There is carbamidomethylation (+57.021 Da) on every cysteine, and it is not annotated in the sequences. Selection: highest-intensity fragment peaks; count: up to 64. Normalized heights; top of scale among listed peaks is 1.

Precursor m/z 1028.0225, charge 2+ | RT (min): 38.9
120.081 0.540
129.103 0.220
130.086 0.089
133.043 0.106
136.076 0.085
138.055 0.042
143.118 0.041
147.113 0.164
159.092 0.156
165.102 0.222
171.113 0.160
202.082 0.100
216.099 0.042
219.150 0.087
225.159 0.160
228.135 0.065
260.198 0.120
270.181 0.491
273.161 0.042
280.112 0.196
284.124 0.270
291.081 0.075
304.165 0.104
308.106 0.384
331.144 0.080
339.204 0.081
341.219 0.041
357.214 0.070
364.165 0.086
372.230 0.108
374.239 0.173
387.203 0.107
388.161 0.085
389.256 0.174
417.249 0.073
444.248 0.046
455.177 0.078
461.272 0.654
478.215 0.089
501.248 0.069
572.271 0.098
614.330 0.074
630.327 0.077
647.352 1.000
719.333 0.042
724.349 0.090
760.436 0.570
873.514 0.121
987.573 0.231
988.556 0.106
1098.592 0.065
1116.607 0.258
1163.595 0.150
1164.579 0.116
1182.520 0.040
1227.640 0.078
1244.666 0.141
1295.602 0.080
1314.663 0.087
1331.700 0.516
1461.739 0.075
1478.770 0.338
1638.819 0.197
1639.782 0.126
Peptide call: LGVFCFSQENIIWSNLK (confidence 99%)
Elemental formula: C95H143N23O26S
Calculated mass: 2054.0295 Da
Precursor mass error: +0.4 ppm
Explained intensity: 79%
Source protein: Thrombospondin-4 (THBS4, P35443)
Residues: 921-937
Organism: Homo sapiens
Fragment matches: 147.113 (y1) | 260.198 (y2) | 374.239 (y3) | 461.272 (y4) | 647.352 (y5) | 760.436 (y6) | 873.514 (y7) | 987.573 (y8) | 1116.607 (y9) | 1244.666 (y10) | 1331.700 (y11) | 1478.770 (y12) | 171.113 (b2) | 270.181 (b3) | 417.249 (b4) | 724.349 (b6) | 1182.520 (b10) | 1295.602 (b11) | 129.103 (y1-H2O) | 130.086 (y1-NH3) | 357.214 (y3-NH3) | 444.248 (y4-NH3) | 630.327 (y5-NH3) | 1098.592 (y9-H2O) | 1227.640 (y10-NH3) | 614.330 (y10-NH3^2) | 1314.663 (y11-NH3) | 1461.739 (y12-NH3) | 143.118 (a2) | 389.256 (a4) | 202.082 (int(SN)) | 216.099 (int(SQ)) | 228.135 (int(NI)) | 280.112 (int(FC-CO)) | 304.165 (int(GVF)) | 308.106 (int(FC)) | 341.219 (int(NII)) | 387.203 (int(IWS)) | 388.161 (int(WSN)) | 455.177 (int(FCF)) | 501.248 (int(IWSN)) | 120.081 (imm(F)) | 133.043 (imm(C(cam))) | 159.092 (imm(W))

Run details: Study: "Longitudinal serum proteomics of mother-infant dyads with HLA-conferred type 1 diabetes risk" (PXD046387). The biological source of the sample is Homo sapiens. Experimental condition: material: serum; clinical group: HLA-conferred type 1 diabetes risk. Enzymatic digestion was performed using trypsin. Instrument: Q Exactive HF; fragmentation: HCD.